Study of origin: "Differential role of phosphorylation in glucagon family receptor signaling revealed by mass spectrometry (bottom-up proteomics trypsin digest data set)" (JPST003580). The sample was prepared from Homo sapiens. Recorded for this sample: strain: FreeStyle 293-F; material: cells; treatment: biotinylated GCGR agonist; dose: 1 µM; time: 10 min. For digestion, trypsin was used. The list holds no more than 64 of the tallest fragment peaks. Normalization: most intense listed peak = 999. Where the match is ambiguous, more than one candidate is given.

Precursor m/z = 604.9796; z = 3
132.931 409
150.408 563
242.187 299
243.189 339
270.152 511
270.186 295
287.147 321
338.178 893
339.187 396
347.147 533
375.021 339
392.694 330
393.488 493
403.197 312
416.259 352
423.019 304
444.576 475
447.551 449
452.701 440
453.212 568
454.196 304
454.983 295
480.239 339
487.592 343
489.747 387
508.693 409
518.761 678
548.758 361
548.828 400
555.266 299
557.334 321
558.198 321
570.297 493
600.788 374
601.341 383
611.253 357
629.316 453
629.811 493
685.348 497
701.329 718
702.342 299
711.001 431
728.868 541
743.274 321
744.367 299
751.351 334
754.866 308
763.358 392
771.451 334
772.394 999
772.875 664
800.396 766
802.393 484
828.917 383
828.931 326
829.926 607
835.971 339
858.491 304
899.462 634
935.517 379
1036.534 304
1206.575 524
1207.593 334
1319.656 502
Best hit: [Carbamidomethyl]-VLSSLGYHVVTFDYR
Probability correct: 75%
Runners-up: other - 25%
Precursor neutral mass: 1811.917 Da
Ions assigned:
  242.187 a2
  270.186 b2
  338.178 y2
  453.212 y3
  518.761 y8^2
  557.334 b5
  685.348 y11^2
  701.329 y5
  728.868 y12^2
  772.394 y13^2
  800.396 y6
  828.917 y14^2
  899.462 y7
  1036.534 y8